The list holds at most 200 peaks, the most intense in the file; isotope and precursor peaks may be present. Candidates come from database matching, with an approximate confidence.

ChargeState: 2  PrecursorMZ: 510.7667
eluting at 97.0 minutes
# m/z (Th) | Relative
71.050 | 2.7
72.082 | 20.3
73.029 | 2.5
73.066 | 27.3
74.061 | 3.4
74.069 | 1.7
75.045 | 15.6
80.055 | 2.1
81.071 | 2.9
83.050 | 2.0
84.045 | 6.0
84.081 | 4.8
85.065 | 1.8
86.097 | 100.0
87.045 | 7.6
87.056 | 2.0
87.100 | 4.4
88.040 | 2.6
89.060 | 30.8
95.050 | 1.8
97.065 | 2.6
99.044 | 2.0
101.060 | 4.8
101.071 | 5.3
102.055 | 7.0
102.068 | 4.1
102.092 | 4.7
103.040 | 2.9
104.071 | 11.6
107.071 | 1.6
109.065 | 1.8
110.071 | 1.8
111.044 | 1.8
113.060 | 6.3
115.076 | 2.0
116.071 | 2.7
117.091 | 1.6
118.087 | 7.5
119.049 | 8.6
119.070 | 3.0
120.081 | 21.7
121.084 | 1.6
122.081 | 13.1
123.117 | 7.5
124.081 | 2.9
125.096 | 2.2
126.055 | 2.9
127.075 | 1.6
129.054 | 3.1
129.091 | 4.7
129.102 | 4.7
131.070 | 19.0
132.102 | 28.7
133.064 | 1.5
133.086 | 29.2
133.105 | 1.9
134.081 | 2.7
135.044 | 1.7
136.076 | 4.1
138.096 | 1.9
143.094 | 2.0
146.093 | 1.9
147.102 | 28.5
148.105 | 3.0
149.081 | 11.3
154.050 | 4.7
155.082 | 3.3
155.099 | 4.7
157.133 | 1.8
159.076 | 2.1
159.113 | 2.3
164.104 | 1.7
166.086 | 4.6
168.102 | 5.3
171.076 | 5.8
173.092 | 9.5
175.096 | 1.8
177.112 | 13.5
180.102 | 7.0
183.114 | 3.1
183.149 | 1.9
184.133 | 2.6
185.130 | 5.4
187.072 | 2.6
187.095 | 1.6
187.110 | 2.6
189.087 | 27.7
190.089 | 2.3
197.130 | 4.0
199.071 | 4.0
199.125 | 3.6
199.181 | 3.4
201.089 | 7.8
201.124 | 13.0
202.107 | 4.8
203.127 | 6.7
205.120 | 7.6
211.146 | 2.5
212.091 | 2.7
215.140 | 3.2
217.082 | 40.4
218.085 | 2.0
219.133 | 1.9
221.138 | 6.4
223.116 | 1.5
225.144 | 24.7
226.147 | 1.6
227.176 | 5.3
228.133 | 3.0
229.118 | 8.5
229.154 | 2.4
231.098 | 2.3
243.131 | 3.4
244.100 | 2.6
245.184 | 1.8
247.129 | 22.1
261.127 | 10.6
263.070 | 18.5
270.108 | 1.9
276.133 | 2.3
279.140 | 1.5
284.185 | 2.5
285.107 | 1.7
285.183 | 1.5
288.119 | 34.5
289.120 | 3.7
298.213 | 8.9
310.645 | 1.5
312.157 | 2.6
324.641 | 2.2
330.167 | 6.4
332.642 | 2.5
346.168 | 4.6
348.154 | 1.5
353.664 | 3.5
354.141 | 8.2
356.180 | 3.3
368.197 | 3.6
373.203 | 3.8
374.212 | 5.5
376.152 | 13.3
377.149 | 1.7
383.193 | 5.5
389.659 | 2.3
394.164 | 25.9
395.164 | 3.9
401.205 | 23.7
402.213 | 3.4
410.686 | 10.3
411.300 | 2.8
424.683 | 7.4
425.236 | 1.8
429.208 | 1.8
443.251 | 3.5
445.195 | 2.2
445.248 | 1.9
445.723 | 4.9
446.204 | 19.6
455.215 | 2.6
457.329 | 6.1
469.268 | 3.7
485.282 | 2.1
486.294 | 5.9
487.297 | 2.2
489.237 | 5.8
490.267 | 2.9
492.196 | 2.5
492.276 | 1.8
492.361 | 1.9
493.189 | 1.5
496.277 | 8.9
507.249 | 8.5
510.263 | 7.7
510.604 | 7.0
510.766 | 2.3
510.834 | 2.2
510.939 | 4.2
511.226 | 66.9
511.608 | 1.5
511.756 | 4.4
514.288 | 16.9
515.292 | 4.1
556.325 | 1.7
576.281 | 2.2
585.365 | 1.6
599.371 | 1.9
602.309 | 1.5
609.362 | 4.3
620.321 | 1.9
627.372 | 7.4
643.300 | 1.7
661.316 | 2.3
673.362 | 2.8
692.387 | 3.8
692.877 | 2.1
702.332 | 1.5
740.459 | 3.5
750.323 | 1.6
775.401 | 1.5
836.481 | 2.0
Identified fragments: [(132.102, "y1 +L"), (247.129, "y2 +D"), (394.164, "y3 +M[Oxidation]"), (507.249, "y4 +I"), (217.082, "b2 +SE"), (288.119, "b3 +A"), (401.205, "b4 +L"), (514.288, "b5 +L"), (627.372, "b6 +I"), (229.118, "y2-H2O"), (330.167, "y3-CH4SO"), (376.152, "y3-H2O"), (443.251, "y4-CH4SO"), (489.237, "y4-H2O"), (740.459, "y7-CH4SO"), (199.071, "b2-H2O"), (270.108, "b3-H2O"), (383.193, "b4-H2O"), (496.277, "b5-H2O"), (609.362, "b6-H2O"), (189.087, "a2"), (486.294, "a5"), (510.766, "p++"), (298.213, "ALL internal"), (374.212, "LIM[Oxidation] internal"), (411.300, "ALLI internal"), (487.297, "LLIM[Oxidation] internal"), (84.045, "Imm-E-H2O"), (86.097, "Imm-L/I"), (88.040, "Imm-D"), (102.055, "Imm-E"), (87.100, "Imm-L/I isotope"), (133.105, "y1 isotope"), (190.089, "a2 isotope"), (218.085, "b2 isotope"), (289.120, "b3 isotope"), (395.164, "y3 isotope"), (515.292, "b5 isotope")]
Candidate sequences:
- SEALLIM[Oxidation]DL: 0.99
Molecular formula: C44H77N9O16S; Mass error: -2.0 ppm; Backbone bonds with an ion: 7 of 8; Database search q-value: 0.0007; Observed mass: 1019.519 Da; Residues the ladder does not order: S1-E2

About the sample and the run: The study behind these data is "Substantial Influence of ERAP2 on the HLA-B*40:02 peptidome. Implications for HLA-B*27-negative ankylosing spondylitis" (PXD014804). The analysed material came from Homo sapiens. Sample conditions: strain: HMy2.C1R transfected with HLA-B*40:02; material: B lymphoblastoid cells; extract: HLA class I-bound peptides (W6/32 immunoaffinity, acid elution). The peptides were not produced by a protease digestion step. Precursors were fragmented using HCD; instrument: Q Exactive.